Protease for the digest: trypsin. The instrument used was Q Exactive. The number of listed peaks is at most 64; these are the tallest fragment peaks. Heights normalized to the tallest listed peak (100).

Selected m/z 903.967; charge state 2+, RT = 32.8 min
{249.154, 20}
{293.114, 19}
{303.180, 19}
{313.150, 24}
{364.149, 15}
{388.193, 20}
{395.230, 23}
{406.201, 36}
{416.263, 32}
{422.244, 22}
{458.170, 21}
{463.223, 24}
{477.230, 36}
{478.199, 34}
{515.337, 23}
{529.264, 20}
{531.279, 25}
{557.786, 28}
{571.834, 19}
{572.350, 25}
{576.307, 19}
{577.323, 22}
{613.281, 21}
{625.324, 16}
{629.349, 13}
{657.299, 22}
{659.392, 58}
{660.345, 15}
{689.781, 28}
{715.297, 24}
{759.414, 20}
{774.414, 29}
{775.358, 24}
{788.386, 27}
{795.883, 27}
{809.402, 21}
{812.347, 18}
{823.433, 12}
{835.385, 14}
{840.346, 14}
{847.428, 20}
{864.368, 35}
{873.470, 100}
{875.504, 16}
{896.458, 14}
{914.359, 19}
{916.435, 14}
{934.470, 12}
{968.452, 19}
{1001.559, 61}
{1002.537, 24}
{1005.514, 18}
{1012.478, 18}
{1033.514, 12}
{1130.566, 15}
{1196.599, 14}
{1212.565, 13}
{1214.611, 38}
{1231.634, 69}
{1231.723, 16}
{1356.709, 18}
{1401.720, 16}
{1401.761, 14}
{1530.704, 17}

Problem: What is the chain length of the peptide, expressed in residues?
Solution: 16 residues.

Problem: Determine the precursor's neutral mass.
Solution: Multiplying (m/z − 1.00728) by 2 gives a neutral mass of 1805.919 Da.

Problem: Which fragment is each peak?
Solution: 303.180 is y2, 416.263 is y3, 515.337 is y4, 572.350 is y5, 659.392 is y6, 774.414 is y7, 873.470 is y8, 1130.566 is y10, 1231.634 is y11, 1401.720 is y13, 847.428 is y15++, 406.201 is b3, 477.230 is b4, 576.307 is b5, 934.470 is b8, 1033.514 is b9, 1214.611 is y11-NH3, 388.193 is b3-H2O, 788.386 is b7-H2O, 916.435 is b8-H2O, 293.114 is internal YE, 364.149 is internal YEA, 463.223 is internal YEAV

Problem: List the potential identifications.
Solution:
#1 LYEAVTEQVDSGVLQR - 0.99

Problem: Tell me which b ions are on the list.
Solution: b3, b4, b5, b8 and b9.

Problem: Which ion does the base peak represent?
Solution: m/z 873.470 is identified as y8, representing the last 8 residues (VDSGVLQR), charge 1+.

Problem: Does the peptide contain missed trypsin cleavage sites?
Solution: No missed cleavages.

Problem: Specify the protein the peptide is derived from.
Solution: Ubiquinol-cytochrome c chaperone domain-containing protein (CHLRE_01g052050v5, A8HNJ6), residues 77 to 92.